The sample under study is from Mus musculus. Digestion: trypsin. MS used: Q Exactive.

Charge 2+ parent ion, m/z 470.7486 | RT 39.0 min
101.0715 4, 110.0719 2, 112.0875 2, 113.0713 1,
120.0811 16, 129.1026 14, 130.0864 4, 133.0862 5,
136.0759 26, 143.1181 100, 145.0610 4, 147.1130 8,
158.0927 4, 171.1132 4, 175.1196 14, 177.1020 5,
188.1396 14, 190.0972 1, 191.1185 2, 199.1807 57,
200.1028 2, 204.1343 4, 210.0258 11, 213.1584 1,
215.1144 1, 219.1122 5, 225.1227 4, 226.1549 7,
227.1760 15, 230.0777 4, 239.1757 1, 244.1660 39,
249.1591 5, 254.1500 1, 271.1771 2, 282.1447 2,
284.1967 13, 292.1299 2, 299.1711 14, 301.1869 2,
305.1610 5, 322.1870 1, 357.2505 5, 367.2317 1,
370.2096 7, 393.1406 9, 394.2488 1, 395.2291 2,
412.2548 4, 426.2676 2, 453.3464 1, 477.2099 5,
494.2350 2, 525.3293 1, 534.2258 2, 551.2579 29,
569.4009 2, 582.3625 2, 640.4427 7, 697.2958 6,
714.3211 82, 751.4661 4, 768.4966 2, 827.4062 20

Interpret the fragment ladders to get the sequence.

Neutral precursor mass: 939.483 Da, from m/z 470.7486 at charge 2+.

y-ion ladder, read starting at the C-terminus, from H2O plus a proton (19.018):
y1 175.1196: +156.1018 = R
y2 322.1870: +147.0674 = F
y ion 494.2350: +172.0480 = possibly D + G
y ion 551.2579: +57.0229 = G
y ion 714.3211: +163.0632 = Y
y ion 827.4062: +113.0851 = L/I
Mass difference, last y ion to MH+: 113.08 = L/I

From these steps alone: LLYG(172.0480 Da)FR. Each L may be isoleucine.

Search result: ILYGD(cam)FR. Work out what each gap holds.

D(cam) weighs 172.048, for the gap of 172.0480.
Peptide mass: 939.481 Da (calculated).

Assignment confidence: good, 90%
Marked peaks: 112.0875 Imm-R-NH3 | 120.0811 Imm-F | 136.0759 Imm-Y | 158.0927 y1-NH3+ | 175.1196 y1+ | 199.1807 a2+ | 227.1760 b2+ | 230.0777 int GD(cam) | 305.1610 y2-NH3+ | 322.1870 y2+ | 393.1406 int YGD(cam) | 477.2099 y3-NH3+ | 494.2350 y3+ | 534.2258 y4-NH3+ | 551.2579 y4+ | 697.2958 y5-NH3+ | 714.3211 y5+ | 827.4062 y6+